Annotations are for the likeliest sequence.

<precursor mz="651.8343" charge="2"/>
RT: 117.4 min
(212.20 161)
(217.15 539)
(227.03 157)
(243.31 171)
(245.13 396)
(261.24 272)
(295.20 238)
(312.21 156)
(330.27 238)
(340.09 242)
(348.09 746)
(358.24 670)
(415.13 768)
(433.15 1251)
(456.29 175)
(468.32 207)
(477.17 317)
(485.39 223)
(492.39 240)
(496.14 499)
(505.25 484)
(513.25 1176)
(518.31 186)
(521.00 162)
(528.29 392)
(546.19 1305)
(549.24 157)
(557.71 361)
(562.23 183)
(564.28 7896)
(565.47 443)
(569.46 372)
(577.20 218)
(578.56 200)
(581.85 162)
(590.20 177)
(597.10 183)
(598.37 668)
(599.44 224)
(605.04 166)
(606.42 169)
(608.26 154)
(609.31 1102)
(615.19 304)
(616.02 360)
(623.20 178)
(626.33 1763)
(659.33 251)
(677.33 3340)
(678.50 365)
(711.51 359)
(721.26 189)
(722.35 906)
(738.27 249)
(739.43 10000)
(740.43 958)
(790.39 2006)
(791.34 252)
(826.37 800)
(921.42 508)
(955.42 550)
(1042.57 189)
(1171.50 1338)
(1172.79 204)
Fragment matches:
261.24: y2 +EI
348.09: y3 +S
477.17: y4 +E
564.28: y5 +S
677.33: y6 +L
790.39: y7 +L
921.42: y8 +M
513.25: b5
626.33: b6 +L
739.43: b7 +L
826.37: b8 +S
955.42: b9 +E
1171.50: b11 +SE
546.19: y5-18
659.33: y6-18
496.14: b5-17
608.26: b6-18
609.31: b6-17
722.35: b7-17
598.37: a6
565.47: y5 M+1
678.50: y6 M+1
740.43: b7 M+1
791.34: y7 M+1
Best candidate: GIPNMLLSESEI
Confidence: 99%
Alternative assignments: -
Chemical formula: C56H95N13O20S | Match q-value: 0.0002 | Protein: Multifunctional methyltransferase subunit trm112 (trm112, Q09723) | Residues: 115-126 | Observed mass: 1301.654 Da | Residues whose order the peaks leave open: G1-N4

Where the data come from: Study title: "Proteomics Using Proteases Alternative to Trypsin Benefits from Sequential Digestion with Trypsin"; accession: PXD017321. The sample analysed here came from Schizosaccharomyces pombe OY26. Experimental condition: strain: oy26; material: whole cell lysate; extract: in-gel digest with GluC. Digestion protease: Glu-C. How were the spectra acquired? On LTQ Orbitrap Elite, using CID. Low-resolution MS/MS; allow 0.5 m/z on fragment masses.